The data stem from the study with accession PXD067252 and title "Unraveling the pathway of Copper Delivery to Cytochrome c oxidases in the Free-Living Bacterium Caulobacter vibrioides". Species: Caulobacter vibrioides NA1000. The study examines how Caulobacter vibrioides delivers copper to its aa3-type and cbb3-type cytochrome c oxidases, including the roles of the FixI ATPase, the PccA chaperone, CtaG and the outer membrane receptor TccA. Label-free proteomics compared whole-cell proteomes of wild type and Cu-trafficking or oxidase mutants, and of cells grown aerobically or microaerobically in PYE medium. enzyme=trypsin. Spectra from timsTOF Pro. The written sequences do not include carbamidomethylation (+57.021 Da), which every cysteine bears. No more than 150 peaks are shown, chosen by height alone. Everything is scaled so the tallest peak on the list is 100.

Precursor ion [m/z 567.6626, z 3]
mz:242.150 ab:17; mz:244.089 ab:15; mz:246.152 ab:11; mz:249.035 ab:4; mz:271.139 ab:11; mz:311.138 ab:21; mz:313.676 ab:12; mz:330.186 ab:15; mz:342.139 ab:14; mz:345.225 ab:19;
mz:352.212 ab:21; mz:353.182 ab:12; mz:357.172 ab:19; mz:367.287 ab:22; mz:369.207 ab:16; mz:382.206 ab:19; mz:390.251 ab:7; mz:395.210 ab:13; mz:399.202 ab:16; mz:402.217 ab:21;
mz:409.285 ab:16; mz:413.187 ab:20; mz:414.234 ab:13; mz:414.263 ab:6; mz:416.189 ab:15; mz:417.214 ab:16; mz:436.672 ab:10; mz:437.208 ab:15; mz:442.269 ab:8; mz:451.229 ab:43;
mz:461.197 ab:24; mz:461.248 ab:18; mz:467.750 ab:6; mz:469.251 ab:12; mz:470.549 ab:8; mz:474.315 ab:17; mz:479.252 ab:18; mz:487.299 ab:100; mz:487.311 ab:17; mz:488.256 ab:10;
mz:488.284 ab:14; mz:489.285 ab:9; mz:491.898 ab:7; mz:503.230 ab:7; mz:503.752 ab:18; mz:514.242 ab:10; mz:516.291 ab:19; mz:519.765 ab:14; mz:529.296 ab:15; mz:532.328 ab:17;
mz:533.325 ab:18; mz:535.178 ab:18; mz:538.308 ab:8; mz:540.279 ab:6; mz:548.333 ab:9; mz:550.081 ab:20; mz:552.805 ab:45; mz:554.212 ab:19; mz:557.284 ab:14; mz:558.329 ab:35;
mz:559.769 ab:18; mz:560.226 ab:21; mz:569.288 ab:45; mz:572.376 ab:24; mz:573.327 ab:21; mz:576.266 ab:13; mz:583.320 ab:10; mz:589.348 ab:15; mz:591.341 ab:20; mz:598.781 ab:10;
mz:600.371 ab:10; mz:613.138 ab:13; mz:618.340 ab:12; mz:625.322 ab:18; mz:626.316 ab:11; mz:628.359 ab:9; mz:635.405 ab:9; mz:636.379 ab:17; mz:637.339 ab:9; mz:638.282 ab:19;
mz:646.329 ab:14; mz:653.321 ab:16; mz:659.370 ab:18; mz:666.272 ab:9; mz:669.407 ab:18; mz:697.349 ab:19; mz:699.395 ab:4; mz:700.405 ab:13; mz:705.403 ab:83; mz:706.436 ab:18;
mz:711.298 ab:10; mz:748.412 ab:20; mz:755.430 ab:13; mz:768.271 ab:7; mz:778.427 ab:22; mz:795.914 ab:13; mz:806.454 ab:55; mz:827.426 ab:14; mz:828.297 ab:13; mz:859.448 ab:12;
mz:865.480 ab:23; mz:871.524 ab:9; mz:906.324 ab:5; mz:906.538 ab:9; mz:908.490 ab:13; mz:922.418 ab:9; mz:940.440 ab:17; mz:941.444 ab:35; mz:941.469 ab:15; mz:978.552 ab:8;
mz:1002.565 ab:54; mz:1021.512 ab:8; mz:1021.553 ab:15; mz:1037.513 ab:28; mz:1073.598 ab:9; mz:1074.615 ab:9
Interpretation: LVSASGLAPVTFAAAVAR 0.90
Modified residues: none
Precursor error: +2.3 ppm
Cleavages seen: 8 of 17
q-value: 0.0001
From protein: ThiJ/PfpI family (CCNA_02264, A0A0H3C9E3)
Protein positions: 151-168
Organism: Caulobacter vibrioides
Peak labels: GLA internal (242.150); y2 (246.152); y3 (345.225); APVT internal (369.207); y8-NH3++ (395.210); y5 (487.299); y6 (558.329); a7 (600.371); b7 (628.359); b8 (699.395); y7 (705.403); b9-H2O (778.427); y8 (806.454); b11-H2O (978.552); y10 (1002.565); y11 (1073.598)